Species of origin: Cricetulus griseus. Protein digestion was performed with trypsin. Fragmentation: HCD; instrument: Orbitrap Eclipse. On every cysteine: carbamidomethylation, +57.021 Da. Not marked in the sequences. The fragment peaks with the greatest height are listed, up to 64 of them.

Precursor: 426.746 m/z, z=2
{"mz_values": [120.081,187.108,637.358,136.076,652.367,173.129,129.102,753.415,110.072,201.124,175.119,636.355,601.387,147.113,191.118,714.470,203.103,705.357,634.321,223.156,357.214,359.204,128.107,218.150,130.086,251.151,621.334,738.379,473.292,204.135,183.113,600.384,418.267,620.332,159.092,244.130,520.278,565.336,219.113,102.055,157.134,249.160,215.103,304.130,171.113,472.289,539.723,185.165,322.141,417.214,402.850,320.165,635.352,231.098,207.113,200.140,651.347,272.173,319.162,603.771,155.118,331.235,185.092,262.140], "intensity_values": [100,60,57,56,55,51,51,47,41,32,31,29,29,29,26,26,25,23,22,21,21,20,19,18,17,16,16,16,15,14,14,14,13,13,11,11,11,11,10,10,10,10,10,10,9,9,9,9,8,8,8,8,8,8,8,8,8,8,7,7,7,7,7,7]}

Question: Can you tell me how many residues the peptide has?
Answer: Its length is 8 residues.

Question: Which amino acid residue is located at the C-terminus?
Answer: Lysine (K).

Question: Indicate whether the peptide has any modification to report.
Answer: No reportable modification.

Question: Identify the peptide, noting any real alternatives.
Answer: VTSFSLAK (99%)

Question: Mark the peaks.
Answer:
  120.081 imm(F)
  652.367 y6
  173.129 a2
  129.102 y1-H2O
  753.415 y7
  201.124 b2
  147.113 y1
  218.150 y2
  130.086 y1-NH3
  183.113 b2-H2O
  418.267 y4
  565.336 y5
  304.130 SFS-H2O internal
  322.141 SFS internal
  417.214 b4-H2O
  200.140 y2-H2O
  331.235 y3

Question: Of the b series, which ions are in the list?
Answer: b2.